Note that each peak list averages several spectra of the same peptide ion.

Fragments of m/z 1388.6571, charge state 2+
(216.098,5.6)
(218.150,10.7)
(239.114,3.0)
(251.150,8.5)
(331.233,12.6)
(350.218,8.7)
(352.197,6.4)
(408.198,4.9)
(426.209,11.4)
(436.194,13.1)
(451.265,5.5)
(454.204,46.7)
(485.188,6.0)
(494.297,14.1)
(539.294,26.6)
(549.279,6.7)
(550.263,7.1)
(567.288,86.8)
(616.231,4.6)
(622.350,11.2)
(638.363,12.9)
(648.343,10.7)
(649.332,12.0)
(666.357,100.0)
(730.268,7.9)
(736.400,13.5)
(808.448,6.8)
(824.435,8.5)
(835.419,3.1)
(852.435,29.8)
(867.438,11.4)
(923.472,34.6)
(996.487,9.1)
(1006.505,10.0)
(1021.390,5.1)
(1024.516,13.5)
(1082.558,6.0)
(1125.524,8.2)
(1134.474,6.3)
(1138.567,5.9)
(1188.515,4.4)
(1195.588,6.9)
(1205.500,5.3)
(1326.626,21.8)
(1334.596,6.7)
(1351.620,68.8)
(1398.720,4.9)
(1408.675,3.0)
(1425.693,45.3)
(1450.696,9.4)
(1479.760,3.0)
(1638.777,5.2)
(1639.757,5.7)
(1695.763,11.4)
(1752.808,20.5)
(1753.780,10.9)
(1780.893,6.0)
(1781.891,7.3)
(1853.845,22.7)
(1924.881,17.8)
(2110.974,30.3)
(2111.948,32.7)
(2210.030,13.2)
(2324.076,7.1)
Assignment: NTTHLVWATGGGMVPEEEMNQYLAK 0.99
Modifications: none | Chemical formula: C121H186N32O39S2 | Bonds covered: 20 of 24 | Residues the ladder does not order: N1-T2, T3-H4, P15-E16, A24-K25
What each peak is: [(666.357, "b6"), (567.288, "b5"), (1351.620, "y11"), (454.204, "b4"), (1425.693, "b14"), (923.472, "b8"), (2111.948, "y19 isotope"), (2110.974, "y19"), (852.435, "b7"), (539.294, "a5"), (1853.845, "y17"), (1326.626, "b13"), (1752.808, "y16"), (1924.881, "y18"), (494.297, "y4"), (1024.516, "b9"), (736.400, "y6"), (2210.030, "y20"), (436.194, "b4-18"), (638.363, "a6"), (331.233, "y3"), (649.332, "b6-17"), (867.438, "y7"), (426.209, "a4"), (1695.763, "y15"), (622.350, "y5"), (218.150, "y2"), (648.343, "b6-18"), (1006.505, "b9-18"), (1450.696, "y12"), (996.487, "y8"), (350.218, "int. HLV"), (824.435, "a7"), (251.150, "int. HL"), (1125.524, "y9"), (730.268, "int. PEEEMN"), (550.263, "b5-17"), (1195.588, "b12"), (549.279, "b5-18"), (1334.596, "y11-17"), (352.197, "int. THL"), (485.188, "int. PEEE"), (1138.567, "b11"), (216.098, "b2"), (451.265, "int. THLV"), (616.231, "int. PEEEM"), (835.419, "b7-17"), (239.114, "int. TH"), (1408.675, "b14-17")]

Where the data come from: Sample from Escherichia coli. The fragmentation method was HCD.